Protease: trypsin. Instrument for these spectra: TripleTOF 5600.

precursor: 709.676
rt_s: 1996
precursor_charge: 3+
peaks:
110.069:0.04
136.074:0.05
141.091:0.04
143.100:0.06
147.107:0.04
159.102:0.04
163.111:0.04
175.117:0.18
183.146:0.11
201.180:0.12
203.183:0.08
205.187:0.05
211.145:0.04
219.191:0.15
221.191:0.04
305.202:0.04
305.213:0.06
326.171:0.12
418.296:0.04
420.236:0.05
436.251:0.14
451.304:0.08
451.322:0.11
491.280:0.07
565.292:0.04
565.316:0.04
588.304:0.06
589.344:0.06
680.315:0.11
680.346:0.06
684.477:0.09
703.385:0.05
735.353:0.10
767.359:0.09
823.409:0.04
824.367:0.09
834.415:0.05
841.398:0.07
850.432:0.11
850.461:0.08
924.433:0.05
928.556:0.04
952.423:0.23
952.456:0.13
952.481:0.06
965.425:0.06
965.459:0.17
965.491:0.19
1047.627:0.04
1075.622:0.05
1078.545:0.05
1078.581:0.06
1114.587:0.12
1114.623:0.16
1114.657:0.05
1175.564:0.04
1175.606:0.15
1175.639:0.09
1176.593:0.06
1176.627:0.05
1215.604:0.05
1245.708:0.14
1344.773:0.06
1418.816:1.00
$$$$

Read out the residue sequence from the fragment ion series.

At charge 3+, a precursor m/z of 709.676 gives a neutral mass of 2126.006 Da.

y series, C-terminal end first, starting from the mass of water plus a proton (19.018):
y1 175.117: +156.099 = R
y 850.432: +675.315 = a gap, not read here
y 965.459: +115.027 = D
y 1078.545: +113.086 = L/I
y 1175.606: +97.061 = P
Final y -> MH+: 951.41 = a gap, not read here

For the b series, read from the N-terminus and start from a proton (1.007):
b1 436.251: +435.244 = M with the terminal +304.21
b2 565.292: +129.041 = E
b3 680.315: +115.023 = D
b4 767.359: +87.044 = S
b5 824.367: +57.008 = G
b6 952.423: +128.056 = Q

Partial sequence: [iTRAQ8plex]-MEDSGQPLD<675.315>R. I and L are not distinguished.

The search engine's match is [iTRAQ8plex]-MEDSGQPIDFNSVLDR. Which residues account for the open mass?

FNSVLD weighs 675.323, for the gap of 675.315.
Calculated mass 2126.026 Da; observed 2126.006 Da.

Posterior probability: 99%
Labelled peaks:
b6	952.423
y1	175.117
y8	965.459
y10	1175.606
b1	436.251
internal PID	326.171
y7	850.432
b3	680.315
b5	824.367
b4	767.359
y10^2+	588.304
intact tag	305.213
a6	924.433
y9	1078.545
b2	565.292